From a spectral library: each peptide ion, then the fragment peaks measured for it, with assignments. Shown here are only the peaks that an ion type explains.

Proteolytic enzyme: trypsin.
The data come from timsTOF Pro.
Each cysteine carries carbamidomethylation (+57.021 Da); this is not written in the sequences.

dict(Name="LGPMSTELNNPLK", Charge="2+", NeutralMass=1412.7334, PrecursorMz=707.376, mz=np.array([268.165,286.119,316.130,357.248,373.153,399.206,417.179,454.265,468.224,471.291,486.238,546.223,585.332,613.312,659.302,698.311,698.367,698.419,716.329,809.447,810.437,827.458,910.509,925.439,928.507,997.528,1015.540,1029.502,1040.469,1057.499,1146.582,1154.560,1225.619,1243.634,1300.654,1413.738]), height=np.array([1,1,2,9,1,2,2,2,2,7,4,2,12,9,3,2,3,18,3,1,1,20,3,2,31,5,63,1,1,2,18,1,15,100,38,24]), ann=["b3","internal-GPM","internal-PMS","y3","internal-GPMS","b4","internal-PMST","y4-NH3","b5-H2O","y4","b5","internal-PMSTE","y5","y11-H2O++","internal-PMSTEL","b7-H2O","parent-H2O++","y6","b7","y7-H2O","y7-NH3","y7","y8-H2O","b9-H2O","y8","y9-H2O","y9","a10","b10-NH3","b10","y10","b11","y11-H2O","y11","y12","parent"])
Probability correct: 99%

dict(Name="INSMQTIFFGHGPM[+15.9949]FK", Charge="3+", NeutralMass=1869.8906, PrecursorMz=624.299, mz=np.array([287.170,441.223,531.290,595.282,649.318,649.823,668.346,707.338,725.368,778.872,780.368,789.360,822.388,870.891,1019.509,1083.504,1196.590,1297.651,1407.666]), height=np.array([29,39,89,35,19,28,25,21,24,30,23,17,26,17,77,100,27,19,89]), ann=["a3","y3","y5-CH4SO","y5","y11++","y11++ isotope","y6-CH4SO","b13-NH3++","y7-CH4SO","y13++","b14-H2O++","y7","y14++","y15-NH3++","y9-CH4SO","y9","y10","y11","y12-H2O"])
Probability correct: 90%